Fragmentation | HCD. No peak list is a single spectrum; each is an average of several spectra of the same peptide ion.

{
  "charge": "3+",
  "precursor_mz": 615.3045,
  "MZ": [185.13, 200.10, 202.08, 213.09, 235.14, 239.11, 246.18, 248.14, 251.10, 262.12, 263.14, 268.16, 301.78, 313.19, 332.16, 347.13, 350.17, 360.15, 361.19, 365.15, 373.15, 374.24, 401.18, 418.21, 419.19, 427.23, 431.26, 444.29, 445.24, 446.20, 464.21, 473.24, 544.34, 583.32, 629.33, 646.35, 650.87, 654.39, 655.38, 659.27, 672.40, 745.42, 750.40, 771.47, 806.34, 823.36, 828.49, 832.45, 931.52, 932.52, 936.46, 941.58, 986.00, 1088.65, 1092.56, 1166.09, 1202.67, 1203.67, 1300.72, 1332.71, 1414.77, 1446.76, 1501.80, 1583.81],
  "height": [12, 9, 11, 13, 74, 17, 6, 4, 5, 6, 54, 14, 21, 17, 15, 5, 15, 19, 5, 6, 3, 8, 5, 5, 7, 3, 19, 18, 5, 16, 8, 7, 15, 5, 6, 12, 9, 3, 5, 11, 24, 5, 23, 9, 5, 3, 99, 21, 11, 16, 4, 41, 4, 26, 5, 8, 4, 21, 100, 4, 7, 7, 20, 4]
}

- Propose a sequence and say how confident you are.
  - VYS(ph)NPDFIGVQLGGAVK (prob. 0.95)

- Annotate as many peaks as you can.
  213.09 internal PD, 235.14 a2, 246.18 y2, 263.14 b2, 332.16 b3-H3PO4, 360.15 internal PDF, 374.24 y4, 431.26 y5, 446.20 b4-H3PO4, 473.24 internal PDFI, 544.34 y6, 629.33 internal PDFIGV, 650.87 y13++, 655.38 y7-NH3, 672.40 y7, 771.47 y8, 828.49 y9, 941.58 y10, 1088.65 y11, 1203.67 y12, 1300.72 y13, 1414.77 y14

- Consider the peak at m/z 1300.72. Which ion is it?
  The m/z 1300.72 peak is y13, meaning the last 13 residues (PDFIGVQLGGAVK), charge 1+.

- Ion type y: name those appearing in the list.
  y2, y4, y5, y6, y7, y8, y9, y10, y11, y12, y13 and y14.

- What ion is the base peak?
  Peak at m/z 1300.72, assigned y13: the last 13 residues (PDFIGVQLGGAVK), charge 1+.

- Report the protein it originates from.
  Glycerol-3-phosphate dehydrogenase [NAD(P)+] (gpsA, P0A6S7), residues 179 to 195.